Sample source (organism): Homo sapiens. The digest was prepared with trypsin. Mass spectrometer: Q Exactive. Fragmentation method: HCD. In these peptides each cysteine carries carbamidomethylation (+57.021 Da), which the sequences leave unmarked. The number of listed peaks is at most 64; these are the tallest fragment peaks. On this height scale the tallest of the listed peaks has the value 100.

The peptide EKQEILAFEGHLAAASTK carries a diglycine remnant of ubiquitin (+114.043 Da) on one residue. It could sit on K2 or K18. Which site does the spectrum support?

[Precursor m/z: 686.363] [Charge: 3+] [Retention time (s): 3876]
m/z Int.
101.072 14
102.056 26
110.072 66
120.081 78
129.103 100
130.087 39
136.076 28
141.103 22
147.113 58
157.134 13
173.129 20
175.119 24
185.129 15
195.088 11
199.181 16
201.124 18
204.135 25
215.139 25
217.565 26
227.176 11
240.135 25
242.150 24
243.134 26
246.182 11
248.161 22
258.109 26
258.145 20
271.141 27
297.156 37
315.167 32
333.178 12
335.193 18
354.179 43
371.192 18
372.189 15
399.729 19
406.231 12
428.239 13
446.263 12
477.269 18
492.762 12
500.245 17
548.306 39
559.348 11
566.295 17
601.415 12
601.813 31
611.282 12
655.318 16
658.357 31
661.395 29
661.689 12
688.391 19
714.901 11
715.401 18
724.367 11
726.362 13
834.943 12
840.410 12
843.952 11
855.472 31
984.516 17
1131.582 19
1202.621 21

The observation of y1 at 147.113, y6 at 548.306 and y13 2+ at 658.357 is consistent with K2 and inconsistent with K18. Assigned site K2: EK[GG]QEILAFEGHLAAASTK.

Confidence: 0.99
Assignments: 101.072 imm Q, 102.056 a1, 110.072 imm H, 120.081 imm F, 129.103 y1-H2O, 130.087 y1-NH3, 147.113 y1, 157.134 LA-CO internal, 185.129 LA internal, 195.088 GH internal, 199.181 IL-CO internal, 215.139 EI-CO internal, 227.176 IL internal, 243.134 EI internal, 248.161 y2, 258.109 QE internal, 335.193 y3, 354.179 b2-H2O, 371.192 QEI internal, 372.189 b2, 399.729 y8 2+, 406.231 y4, 428.239 b6 2+, 477.269 y5, 492.762 y10 2+, 500.245 b3, 548.306 y6, 566.295 y11 2+, 601.813 b9 2+, 611.282 b4-H2O, 658.357 y13 2+, 661.395 y7, 714.901 y14 2+, 715.401 y14 2+ iso1, 724.367 b5-H2O, 834.943 y16-NH3 2+, 984.516 y10, 1131.582 y11, 1202.621 b9